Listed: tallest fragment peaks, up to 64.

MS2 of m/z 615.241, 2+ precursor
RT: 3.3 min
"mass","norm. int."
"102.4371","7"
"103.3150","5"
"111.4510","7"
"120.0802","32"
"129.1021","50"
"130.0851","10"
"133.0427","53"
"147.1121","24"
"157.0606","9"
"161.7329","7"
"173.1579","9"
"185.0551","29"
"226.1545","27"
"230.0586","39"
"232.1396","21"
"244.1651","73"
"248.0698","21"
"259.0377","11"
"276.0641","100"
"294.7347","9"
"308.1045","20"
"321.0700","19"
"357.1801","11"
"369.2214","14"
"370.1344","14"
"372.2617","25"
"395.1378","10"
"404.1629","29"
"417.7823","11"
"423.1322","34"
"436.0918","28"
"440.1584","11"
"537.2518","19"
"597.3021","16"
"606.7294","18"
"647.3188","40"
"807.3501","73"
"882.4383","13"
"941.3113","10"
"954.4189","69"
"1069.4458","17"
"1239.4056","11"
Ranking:
  C(+57.02)DFC(+57.02)C(+57.02)DKPK 0.99
PTMs: carbamidomethylation on C1, carbamidomethylation on C4 and carbamidomethylation on C5
Chemical formula: C49H76N14O17S3
Backbone bonds with an ion: 7 of 8
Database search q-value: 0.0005
Observed mass: 1228.467 Da
Annotated peaks: [(276.0641, "b2"), (244.1651, "y2"), (807.3501, "y6"), (954.4189, "y7"), (133.0427, "a1"), (129.1021, "y1-18"), (647.3188, "y5"), (423.1322, "b3"), (120.0802, "Imm-F"), (404.1629, "int C(+57.02)DK"), (226.1545, "y2-18"), (372.2617, "y3"), (147.1121, "y1"), (248.0698, "a2"), (308.1045, "int FC(+57.02)"), (321.0700, "int C(+57.02)C(+57.02)"), (606.7294, "precursor-17(2+)"), (1069.4458, "y8"), (395.1378, "a3"), (130.0851, "y1-17")]

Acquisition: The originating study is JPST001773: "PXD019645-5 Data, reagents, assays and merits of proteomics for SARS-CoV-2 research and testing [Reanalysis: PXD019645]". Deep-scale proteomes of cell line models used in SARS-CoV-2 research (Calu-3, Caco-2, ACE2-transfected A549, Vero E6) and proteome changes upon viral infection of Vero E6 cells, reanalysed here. Cell lysate digested and fractionated offline (about 48 fractions); fractions analysed by LC-MS/MS on an Orbitrap Fusion Lumos, processed with MaxQuant. The proteins had been digested by trypsin. The peptides were measured on Orbitrap Fusion Lumos.